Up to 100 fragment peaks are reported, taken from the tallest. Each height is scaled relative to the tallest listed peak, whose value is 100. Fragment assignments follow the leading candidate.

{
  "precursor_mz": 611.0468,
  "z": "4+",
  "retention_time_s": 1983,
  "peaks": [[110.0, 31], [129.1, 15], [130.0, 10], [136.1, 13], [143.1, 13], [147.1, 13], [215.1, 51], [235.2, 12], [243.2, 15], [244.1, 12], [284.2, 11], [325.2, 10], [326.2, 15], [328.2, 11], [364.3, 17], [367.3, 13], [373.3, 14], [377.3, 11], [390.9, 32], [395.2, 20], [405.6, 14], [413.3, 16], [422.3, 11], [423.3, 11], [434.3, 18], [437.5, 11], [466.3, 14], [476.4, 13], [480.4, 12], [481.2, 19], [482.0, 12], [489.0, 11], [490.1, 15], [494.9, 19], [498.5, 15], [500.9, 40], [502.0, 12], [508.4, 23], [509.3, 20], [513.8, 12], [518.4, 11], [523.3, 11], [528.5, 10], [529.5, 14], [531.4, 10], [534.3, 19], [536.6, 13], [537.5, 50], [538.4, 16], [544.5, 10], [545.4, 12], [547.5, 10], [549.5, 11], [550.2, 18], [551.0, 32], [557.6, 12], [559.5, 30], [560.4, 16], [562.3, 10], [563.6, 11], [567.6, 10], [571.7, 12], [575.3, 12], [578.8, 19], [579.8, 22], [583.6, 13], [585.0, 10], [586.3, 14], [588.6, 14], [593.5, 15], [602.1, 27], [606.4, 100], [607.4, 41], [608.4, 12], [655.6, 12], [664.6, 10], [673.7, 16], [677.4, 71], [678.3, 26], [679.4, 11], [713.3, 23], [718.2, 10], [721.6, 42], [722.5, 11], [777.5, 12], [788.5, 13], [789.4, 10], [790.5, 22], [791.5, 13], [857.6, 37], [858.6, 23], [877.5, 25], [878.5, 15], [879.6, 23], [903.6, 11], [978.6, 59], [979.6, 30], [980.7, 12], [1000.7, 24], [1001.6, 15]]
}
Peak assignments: 147.1 -> y_1, 423.3 -> y_3, 586.3 -> y_4, 788.5 -> y_6, 903.6 -> y_7, 500.9 -> y_8++, 534.3 -> b_4, 879.6 -> b_7, 559.5 -> b_9++, 664.6 -> b_11++, 721.6 -> b_12++, 110.0 -> Imm-H, 136.1 -> Imm-Y
Interpretation: RVYDHAHHTPLNPDDSYLYK [0.99]
Molecular formula: C110H157N31O33 | Monoisotopic mass: 2440.1560 Da | Mass error: +0.9 ppm | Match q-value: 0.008 | Protein's organism: Toxoplasma gondii | Residues the ladder does not order: R1-D4, H5-H7, H8-T9, P10-L11, D15-S16, L18-Y19

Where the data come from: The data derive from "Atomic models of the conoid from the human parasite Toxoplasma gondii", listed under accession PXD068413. The sample comes from Toxoplasma gondii. The digestion used trypsin. Measurements were performed with Orbitrap Eclipse as the instrument. Fragment m/z values are accurate only to about 0.5.